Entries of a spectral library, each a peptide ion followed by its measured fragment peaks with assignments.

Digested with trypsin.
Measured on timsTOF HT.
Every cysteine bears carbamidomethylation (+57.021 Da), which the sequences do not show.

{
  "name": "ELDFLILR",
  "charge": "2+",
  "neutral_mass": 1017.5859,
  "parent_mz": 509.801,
  "peaks": [[216.145,32],[288.201,41,"y2+"],[294.147,25],[307.169,34],[340.151,149,"b3-H2O+"],[384.265,55,"y3-NH3+"],[401.289,343,"y3+"],[436.763,51,"y7-NH3++"],[459.228,39],[478.233,26],[487.221,62,"b4-H2O+"],[488.231,36],[505.231,30,"b4+"],[514.374,549,"y4+"],[515.386,79],[519.340,24],[661.418,56],[661.438,419,"y5+"],[661.456,30],[675.412,60],[696.388,27],[758.453,28,"y6-H2O+"],[776.468,999,"y6+"],[777.444,25],[789.499,47]]
}
Conf.: firm

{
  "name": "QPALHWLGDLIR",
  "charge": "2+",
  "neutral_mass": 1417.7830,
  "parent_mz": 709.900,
  "peaks": [[359.195,13],[392.226,11,"b4-H2O+"],[401.289,26,"y3+"],[486.257,12],[502.277,28],[530.277,26,"b5-NH3+"],[573.335,22,"y5+"],[650.843,31],[686.417,41,"y6+"],[686.434,12],[707.425,26],[716.356,17,"b6-NH3+"],[829.439,11,"b7-NH3+"],[854.485,25,"y7-H2O+"],[872.494,59,"y7+"],[1000.496,20,"b9-H2O+"],[1009.562,57,"y8+"],[1193.677,11,"y10+"],[1193.685,12],[1290.738,31,"y11+"],[1400.773,999],[1413.767,69],[1418.790,143,"p+"]]
}
Conf.: firm

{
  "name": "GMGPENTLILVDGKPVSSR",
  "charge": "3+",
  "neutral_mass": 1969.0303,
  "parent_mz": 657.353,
  "peaks": [[328.221,23,"int(TLI)"],[365.714,22,"y7++"],[366.217,26],[400.225,28],[423.224,22,"y8++"],[499.219,23],[507.766,23],[529.294,44,"y10++"],[545.294,29],[545.304,147,"y5+"],[546.300,34],[569.986,41],[586.359,34],[639.998,22],[692.909,28,"y13++"],[693.414,48,"y13++ isotope"],[725.388,21],[815.896,23],[818.722,29],[845.441,82,"y8+"],[845.463,65],[891.518,17],[944.508,51,"y9+"],[944.533,25],[1057.592,31],[1057.607,179,"y10+"],[1170.689,143,"y11+"],[1283.766,112,"y12+"],[1284.793,64],[1480.809,52],[1498.867,94,"y14+"],[1627.906,71,"y15+"],[1724.965,348,"y16+"],[1763.963,130,"y17-H2O+"],[1781.978,999,"y17+"],[1934.999,105],[1952.032,172],[1970.024,152],[1970.034,185,"p+"]]
}
Conf.: firm